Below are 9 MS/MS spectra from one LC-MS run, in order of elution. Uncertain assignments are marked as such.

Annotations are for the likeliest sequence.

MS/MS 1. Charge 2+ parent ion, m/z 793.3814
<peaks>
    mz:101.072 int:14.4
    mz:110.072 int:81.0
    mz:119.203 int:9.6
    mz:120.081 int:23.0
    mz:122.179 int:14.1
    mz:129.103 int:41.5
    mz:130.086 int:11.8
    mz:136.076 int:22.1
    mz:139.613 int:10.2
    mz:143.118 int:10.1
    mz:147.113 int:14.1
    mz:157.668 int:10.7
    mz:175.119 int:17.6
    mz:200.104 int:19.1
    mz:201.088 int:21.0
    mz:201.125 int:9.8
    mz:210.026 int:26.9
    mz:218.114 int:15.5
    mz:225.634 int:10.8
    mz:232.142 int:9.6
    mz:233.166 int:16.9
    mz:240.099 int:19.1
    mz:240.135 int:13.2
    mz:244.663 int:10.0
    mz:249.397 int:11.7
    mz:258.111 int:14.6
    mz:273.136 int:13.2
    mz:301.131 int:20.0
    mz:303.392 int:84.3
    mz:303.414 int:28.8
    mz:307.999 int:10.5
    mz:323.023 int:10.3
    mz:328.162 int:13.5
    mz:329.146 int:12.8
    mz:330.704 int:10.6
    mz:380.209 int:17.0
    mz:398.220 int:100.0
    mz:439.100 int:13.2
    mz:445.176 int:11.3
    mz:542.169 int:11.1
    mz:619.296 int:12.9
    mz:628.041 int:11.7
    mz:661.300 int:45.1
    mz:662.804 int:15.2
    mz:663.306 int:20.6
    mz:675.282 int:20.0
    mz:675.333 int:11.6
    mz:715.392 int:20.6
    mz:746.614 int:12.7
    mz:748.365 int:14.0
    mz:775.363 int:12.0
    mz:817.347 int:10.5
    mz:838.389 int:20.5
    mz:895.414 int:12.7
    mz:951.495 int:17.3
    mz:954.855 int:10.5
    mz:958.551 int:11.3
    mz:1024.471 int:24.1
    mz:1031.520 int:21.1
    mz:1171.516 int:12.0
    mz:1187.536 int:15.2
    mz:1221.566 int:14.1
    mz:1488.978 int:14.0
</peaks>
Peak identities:
218.114 → y2
1024.471 → y9
1187.536 → y10
662.804 → y11^2
398.220 → b3
675.333 → b5
838.389 → b6
895.414 → b7
748.365 → b12^2
200.104 → y2-H2O
201.088 → y2-NH3
328.162 → y3-H2O
329.146 → y3-NH3
380.209 → b3-H2O
1221.566 → b10-H2O
233.166 → a2
101.072 → imm(Q)
110.072 → imm(H)
120.081 → imm(F)
136.076 → imm(Y)
663.306 → y11^2 M+1
Assignment: FLHYNYGSKEQQA via the M+1 peak
Conf.: 99%

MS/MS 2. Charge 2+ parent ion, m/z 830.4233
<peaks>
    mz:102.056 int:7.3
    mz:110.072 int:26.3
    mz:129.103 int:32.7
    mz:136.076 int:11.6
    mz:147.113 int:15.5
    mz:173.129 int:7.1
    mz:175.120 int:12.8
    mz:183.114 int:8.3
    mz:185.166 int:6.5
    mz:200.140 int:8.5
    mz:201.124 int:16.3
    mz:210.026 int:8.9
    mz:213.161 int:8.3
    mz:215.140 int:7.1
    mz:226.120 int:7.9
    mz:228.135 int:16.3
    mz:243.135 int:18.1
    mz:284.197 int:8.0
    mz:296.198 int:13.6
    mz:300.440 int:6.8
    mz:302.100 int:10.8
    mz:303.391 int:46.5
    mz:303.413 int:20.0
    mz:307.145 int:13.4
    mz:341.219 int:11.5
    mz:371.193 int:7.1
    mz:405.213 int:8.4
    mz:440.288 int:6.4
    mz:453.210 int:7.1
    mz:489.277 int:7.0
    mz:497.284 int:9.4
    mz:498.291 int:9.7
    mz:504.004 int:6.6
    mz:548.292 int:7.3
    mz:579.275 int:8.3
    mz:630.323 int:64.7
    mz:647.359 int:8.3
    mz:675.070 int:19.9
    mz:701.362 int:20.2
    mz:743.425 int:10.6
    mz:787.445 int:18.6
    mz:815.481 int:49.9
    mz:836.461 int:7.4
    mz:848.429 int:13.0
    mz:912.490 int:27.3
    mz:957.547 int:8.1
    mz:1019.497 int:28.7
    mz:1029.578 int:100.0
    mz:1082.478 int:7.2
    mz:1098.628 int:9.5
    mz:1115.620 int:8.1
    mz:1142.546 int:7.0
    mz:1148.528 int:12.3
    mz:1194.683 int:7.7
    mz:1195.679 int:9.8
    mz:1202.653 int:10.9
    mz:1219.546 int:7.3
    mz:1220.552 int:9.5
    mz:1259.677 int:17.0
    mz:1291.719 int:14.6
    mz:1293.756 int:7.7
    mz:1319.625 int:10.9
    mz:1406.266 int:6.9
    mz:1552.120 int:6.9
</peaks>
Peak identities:
175.120 → y1
489.277 → y5
787.445 → y8
957.547 → y10
1115.620 → y12
1202.653 → y13
1259.677 → y14
302.100 → b3
102.056 → imm(E)
Assignment: GDEVGSGTGIGQITGGVR
Conf.: 90%

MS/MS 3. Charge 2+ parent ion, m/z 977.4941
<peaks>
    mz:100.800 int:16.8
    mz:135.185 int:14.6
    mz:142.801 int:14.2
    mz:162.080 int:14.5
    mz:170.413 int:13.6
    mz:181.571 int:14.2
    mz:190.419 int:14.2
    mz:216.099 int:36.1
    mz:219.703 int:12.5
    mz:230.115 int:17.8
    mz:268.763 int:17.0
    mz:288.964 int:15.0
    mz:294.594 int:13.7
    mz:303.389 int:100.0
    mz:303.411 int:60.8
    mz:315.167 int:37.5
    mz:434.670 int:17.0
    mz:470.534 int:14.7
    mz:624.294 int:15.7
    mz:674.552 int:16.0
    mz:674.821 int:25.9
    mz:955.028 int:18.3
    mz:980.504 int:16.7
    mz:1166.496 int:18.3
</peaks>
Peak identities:
624.294 → y5
216.099 → b2
315.167 → b3
Assignment: TNVVNC(cam)INSVQVYGQEK via the M+2 peak
Conf.: 60%

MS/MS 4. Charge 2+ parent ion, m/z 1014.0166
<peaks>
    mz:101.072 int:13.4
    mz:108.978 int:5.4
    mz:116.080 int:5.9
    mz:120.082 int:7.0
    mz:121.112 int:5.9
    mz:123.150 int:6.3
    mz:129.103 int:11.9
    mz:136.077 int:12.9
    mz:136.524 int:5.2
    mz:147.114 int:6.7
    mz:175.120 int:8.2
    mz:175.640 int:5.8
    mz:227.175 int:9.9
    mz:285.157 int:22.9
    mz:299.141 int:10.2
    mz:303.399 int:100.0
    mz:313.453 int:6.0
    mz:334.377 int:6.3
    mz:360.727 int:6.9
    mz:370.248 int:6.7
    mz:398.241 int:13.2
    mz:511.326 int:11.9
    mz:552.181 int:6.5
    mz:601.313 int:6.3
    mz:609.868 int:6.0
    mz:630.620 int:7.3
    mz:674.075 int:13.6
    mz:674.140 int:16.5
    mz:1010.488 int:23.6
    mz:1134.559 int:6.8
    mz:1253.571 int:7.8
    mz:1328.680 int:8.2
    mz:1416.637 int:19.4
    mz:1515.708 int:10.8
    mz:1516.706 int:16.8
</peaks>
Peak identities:
175.120 → y1
1010.488 → y7
1253.571 → y9
1416.637 → y10
1515.708 → y11
285.157 → b3
398.241 → b4
511.326 → b5
129.103 → a2
370.248 → a4
101.072 → imm(Q)
120.082 → imm(F)
136.077 → imm(Y)
1516.706 → y11 M+1
Assignment: VGQILVYNEPHFYYQR via the M+1 peak
Conf.: 90%

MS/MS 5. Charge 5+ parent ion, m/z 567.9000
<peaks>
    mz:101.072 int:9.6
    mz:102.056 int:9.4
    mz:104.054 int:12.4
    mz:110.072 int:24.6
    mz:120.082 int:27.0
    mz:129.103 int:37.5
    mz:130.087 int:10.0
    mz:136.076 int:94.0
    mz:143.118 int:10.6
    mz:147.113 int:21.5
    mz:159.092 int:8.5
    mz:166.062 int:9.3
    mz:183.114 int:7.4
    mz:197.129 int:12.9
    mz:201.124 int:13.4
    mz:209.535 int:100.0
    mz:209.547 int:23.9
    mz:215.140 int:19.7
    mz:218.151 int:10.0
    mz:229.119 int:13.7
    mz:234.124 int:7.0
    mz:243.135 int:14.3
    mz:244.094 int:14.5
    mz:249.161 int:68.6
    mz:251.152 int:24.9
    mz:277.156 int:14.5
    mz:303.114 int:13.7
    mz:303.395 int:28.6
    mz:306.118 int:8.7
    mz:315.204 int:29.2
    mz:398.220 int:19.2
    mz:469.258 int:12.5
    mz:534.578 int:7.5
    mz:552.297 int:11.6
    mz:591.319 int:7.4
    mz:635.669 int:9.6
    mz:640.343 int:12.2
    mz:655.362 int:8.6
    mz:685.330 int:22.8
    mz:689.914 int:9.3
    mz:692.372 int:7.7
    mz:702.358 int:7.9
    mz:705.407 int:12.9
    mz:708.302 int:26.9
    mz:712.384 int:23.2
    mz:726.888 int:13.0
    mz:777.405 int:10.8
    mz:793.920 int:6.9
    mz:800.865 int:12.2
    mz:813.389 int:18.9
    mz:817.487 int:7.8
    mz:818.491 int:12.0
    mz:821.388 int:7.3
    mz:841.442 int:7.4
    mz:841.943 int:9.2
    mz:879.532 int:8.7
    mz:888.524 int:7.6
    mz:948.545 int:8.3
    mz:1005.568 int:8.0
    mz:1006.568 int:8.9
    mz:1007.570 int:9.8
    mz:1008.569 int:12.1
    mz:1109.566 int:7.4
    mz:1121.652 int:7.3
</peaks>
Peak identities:
147.113 → y1
640.343 → y5
777.405 → y6
726.888 → y12^2
251.152 → b2
398.220 → b3
469.258 → b4
685.330 → b6
813.389 → b7
129.103 → y1-H2O
130.087 → y1-NH3
552.297 → b5-H2O
101.072 → imm(Q)
102.056 → imm(E)
110.072 → imm(H)
120.082 → imm(F)
136.076 → imm(Y)
Assignment: IHFATDQVEIEVYKGDLVHEVHQK via the M+1 peak
Conf.: 90%

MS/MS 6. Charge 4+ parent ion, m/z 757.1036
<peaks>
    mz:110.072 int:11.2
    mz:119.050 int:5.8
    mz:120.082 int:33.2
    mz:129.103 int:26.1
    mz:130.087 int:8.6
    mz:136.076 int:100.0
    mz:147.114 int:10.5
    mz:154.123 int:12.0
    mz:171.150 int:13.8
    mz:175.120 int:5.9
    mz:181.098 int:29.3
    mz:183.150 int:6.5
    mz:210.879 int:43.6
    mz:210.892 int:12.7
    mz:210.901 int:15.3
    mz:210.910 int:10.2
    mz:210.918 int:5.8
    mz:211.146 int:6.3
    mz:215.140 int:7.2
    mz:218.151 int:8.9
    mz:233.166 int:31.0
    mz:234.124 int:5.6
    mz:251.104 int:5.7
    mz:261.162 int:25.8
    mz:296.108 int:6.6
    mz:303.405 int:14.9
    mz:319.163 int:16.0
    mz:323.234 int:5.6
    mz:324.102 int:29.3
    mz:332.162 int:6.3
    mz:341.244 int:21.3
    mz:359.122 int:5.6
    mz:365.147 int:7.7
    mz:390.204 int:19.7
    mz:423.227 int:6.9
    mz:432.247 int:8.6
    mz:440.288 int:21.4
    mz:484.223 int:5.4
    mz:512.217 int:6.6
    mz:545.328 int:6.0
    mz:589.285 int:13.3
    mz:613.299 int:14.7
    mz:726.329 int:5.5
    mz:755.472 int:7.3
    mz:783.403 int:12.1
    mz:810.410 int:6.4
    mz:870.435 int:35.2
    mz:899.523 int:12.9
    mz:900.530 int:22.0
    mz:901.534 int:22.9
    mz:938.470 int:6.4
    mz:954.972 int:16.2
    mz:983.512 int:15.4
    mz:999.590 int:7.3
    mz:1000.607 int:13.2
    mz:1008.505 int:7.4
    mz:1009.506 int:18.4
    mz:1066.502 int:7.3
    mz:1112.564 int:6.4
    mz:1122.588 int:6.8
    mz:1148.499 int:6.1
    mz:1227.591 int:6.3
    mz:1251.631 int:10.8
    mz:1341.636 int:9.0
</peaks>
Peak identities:
147.114 → y1
218.151 → y2
613.299 → y5
783.403 → y7
870.435 → y8
983.512 → y9
1112.564 → y10
1227.591 → y11
1341.636 → y12
324.102 → b2
1148.499 → b10
129.103 → y1-H2O
130.087 → y1-NH3
296.108 → a2
359.122 → int. NDE
110.072 → imm(H)
136.076 → imm(Y)
Assignment: YC(cam)VAEGTHMVTASYLNDEISGLHEEAK via the M+1 peak
Conf.: 90%

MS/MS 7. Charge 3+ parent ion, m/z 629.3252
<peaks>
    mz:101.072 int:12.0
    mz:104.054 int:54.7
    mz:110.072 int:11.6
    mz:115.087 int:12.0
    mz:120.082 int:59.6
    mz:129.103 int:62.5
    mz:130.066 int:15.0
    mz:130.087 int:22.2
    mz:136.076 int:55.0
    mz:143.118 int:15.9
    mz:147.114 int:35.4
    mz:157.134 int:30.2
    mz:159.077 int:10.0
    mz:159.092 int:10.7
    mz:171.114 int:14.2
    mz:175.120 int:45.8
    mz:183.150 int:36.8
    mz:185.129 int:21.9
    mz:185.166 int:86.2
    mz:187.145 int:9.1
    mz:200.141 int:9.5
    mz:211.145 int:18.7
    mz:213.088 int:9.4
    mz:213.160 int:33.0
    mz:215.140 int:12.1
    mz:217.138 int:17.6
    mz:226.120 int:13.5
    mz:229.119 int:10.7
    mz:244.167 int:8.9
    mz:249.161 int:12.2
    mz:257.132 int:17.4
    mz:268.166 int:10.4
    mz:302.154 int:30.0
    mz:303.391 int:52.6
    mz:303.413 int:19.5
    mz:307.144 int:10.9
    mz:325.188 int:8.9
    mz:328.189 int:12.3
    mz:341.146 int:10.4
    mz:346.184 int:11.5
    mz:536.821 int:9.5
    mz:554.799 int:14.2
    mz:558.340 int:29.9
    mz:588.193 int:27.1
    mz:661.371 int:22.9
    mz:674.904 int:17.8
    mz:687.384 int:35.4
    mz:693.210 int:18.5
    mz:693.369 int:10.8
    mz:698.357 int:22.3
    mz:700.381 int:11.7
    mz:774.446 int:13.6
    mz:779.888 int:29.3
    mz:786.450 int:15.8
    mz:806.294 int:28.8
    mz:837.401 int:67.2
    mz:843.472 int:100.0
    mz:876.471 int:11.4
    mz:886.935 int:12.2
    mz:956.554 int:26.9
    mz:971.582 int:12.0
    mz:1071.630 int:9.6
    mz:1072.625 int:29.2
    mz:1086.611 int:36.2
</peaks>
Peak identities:
175.120 → y1
558.340 → y5
876.471 → y8
1086.611 → y10
698.357 → y13^2
779.888 → y14^2
837.401 → y15^2
886.935 → y16^2
213.160 → b2
328.189 → b3
185.166 → a2
325.188 → int. PIN
120.082 → imm(F)
136.076 → imm(Y)
Assignment: IVDYTADPINGFNAVVR + a sodium ion in place of a proton (+21.982 Da) (site open)
Conf.: 90%

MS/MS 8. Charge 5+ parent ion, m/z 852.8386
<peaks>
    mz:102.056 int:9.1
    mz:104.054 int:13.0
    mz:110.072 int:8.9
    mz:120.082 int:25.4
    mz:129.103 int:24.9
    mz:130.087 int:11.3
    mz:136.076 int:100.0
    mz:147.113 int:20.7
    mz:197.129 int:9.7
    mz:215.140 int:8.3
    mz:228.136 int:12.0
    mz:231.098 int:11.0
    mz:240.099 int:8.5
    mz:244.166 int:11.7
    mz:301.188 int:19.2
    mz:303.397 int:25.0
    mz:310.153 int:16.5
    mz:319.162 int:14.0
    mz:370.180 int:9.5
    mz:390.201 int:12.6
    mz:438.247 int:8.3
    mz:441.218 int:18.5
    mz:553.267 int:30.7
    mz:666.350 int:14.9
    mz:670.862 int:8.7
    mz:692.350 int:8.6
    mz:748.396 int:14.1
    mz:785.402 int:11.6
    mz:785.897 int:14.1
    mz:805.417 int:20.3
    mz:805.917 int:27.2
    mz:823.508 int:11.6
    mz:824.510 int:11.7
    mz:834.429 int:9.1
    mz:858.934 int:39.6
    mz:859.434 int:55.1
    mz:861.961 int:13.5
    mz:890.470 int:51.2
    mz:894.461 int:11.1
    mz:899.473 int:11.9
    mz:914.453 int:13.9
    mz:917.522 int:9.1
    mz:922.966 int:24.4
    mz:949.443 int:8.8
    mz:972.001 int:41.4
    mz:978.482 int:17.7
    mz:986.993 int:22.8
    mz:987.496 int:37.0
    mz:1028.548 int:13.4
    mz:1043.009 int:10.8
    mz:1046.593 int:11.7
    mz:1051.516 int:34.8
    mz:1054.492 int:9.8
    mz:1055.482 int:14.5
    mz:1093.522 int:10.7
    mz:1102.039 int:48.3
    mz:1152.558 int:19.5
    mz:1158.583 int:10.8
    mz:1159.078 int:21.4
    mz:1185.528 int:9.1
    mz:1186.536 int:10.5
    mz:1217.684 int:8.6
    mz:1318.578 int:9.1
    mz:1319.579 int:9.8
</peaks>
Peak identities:
147.113 → y1
244.166 → y2
301.188 → y3
899.473 → y8
670.862 → y11^2
785.402 → y13^2
858.934 → y14^2
922.966 → y15^2
986.993 → y16^2
1051.516 → y17^2
1102.039 → y18^2
1158.583 → y19^2
310.153 → b3
438.247 → b4
748.396 → b14^2
805.417 → b15^2
861.961 → b16^2
890.470 → b17^2
972.001 → b18^2
1028.548 → b19^2
129.103 → y1-H2O
130.087 → y1-NH3
914.453 → y15-NH3^2
978.482 → y16-NH3^2
1043.009 → y17-NH3^2
1093.522 → y18-NH3^2
197.129 → int. TL-H2O
215.140 → int. TL
228.136 → int. IN
231.098 → int. TE
102.056 → imm(E)
104.054 → imm(M)
110.072 → imm(H)
120.082 → imm(F)
136.076 → imm(Y)
785.897 → y13^2 M+1
805.917 → b15^2 M+1
859.434 → y14^2 M+1
987.496 → y16^2 M+1
1159.078 → y19^2 M+1
Assignment: TAHKN(deam)GTTLKEEAINLGYLTEQQFNDWVRPEQMLGPK via the M+2 peak
Conf.: 85%

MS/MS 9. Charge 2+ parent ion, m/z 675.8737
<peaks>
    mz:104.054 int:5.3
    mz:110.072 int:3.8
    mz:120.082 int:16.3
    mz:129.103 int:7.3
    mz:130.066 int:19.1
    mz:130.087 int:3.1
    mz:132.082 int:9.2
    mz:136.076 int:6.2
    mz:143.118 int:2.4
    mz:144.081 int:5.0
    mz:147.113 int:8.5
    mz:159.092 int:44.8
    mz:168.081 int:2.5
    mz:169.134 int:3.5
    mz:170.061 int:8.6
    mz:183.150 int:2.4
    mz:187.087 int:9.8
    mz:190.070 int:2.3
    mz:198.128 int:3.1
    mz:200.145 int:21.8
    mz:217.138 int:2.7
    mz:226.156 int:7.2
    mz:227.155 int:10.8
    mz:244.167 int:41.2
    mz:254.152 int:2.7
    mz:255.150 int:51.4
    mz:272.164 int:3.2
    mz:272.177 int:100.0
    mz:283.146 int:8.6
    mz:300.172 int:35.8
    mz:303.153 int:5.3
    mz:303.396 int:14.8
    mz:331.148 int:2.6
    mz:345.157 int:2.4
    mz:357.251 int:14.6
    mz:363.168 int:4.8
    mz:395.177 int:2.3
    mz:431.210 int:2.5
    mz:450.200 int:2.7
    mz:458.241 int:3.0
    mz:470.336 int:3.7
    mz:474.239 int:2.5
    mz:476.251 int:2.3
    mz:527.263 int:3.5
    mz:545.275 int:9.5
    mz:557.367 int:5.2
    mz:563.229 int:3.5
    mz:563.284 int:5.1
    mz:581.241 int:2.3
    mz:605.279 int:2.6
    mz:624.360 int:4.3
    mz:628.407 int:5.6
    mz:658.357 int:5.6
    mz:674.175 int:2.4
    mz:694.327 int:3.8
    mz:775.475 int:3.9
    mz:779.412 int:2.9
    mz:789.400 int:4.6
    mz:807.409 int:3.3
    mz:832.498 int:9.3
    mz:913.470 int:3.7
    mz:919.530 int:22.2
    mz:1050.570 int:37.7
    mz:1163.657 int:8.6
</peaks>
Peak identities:
147.113 → y1
244.167 → y2
357.251 → y3
470.336 → y4
557.367 → y5
628.407 → y6
775.475 → y7
832.498 → y8
919.530 → y9
1050.570 → y10
1163.657 → y11
300.172 → b2
431.210 → b3
129.103 → y1-H2O
130.087 → y1-NH3
226.156 → y2-H2O
272.177 → a2
254.152 → int. ASI-H2O
272.164 → int. ASI
363.168 → int. SGFA
104.054 → imm(M)
120.082 → imm(F)
159.092 → imm(W)
Assignment: WLMSGFASILPK via the M+1 peak
Conf.: 99%

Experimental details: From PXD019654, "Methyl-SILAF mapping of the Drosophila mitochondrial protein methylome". The sample analysed here came from Drosophila melanogaster. The digesting enzyme was trypsin. Dissociation method: HCD.